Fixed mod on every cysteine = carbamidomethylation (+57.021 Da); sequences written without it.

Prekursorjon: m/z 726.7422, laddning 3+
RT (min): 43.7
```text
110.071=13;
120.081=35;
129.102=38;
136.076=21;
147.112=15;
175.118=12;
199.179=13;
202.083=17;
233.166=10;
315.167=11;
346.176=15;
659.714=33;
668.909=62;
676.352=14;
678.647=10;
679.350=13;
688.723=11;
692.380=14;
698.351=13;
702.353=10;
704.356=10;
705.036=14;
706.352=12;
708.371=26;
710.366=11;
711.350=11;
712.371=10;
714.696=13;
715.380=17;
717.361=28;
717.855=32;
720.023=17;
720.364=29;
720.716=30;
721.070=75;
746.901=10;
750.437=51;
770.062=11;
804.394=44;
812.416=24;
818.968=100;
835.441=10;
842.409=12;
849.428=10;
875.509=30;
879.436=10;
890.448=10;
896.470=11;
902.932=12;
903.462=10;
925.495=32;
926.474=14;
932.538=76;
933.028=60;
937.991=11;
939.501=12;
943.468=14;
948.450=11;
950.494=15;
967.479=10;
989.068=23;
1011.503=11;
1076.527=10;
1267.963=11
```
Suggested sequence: NSLNIHYPLRVALSSIQPR - 0.90
Chemical formula: C97H160N30O27; Observed mass: 2177.205 Da
Fragment matches: {"175.12": "y1", "668.91": "y12^2+", "750.44": "y13^2+", "818.97": "y14^2+", "875.51": "y15^2+", "932.54": "y16^2+", "989.07": "y17^2+", "659.71": "y17^3+", "688.72": "y18^3+", "202.08": "b2", "315.17": "b3", "679.35": "b6", "842.41": "b7", "721.07": "prec-NH3^3+", "110.07": "imm(H)", "136.08": "imm(Y)"}

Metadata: The sample: run type: standard. Peptides were fragmented with HCD. Source: synthetic peptides.